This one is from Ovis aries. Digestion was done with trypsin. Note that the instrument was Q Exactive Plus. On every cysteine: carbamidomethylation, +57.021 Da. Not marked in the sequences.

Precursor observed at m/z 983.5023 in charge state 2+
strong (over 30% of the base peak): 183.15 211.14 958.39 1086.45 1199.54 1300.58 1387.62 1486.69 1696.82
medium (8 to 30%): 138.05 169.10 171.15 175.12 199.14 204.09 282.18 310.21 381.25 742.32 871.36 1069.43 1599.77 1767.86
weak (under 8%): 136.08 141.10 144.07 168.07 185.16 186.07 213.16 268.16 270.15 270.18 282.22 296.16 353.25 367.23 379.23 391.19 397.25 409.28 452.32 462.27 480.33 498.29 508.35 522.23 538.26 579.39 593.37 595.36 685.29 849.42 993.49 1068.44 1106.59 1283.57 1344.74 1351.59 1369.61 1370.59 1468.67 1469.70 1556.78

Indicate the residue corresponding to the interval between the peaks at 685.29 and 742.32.
A residue mass of 57.02, that of glycine (G), matches the observed gap of 57.03.

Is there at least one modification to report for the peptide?
Nope.

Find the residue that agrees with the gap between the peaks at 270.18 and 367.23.
Gap: 97.05 | Match: proline (P) | Residue mass: 97.05

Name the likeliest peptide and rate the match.
* VVAPLVSTLQSEGYMSER	high

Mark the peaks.
136.08 = imm(Y) | 141.10 = AP-CO internal | 169.10 = AP internal | 171.15 = a2 | 175.12 = y1 | 183.15 = PL-CO internal | 185.16 = LV-CO internal | 199.14 = b2 | 211.14 = PL internal | 213.16 = LV internal | 268.16 = VAP internal | 270.18 = b3 | 282.18 = APL internal | 310.21 = PLV internal | 367.23 = b4 | 381.25 = VAPL internal | 391.19 = y3 | 397.25 = PLVS internal | 498.29 = PLVST internal | 522.23 = y4 | 579.39 = b6 | 685.29 = y5 | 742.32 = y6 | 871.36 = y7 | 958.39 = y8 | 1068.44 = y9-H2O | 1069.43 = y9-NH3 | 1086.45 = y9 | 1199.54 = y10 | 1300.58 = y11 | 1369.61 = y12-H2O | 1370.59 = y12-NH3 | 1387.62 = y12 | 1468.67 = y13-H2O | 1486.69 = y13 | 1599.77 = y14 | 1696.82 = y15 | 1767.86 = y16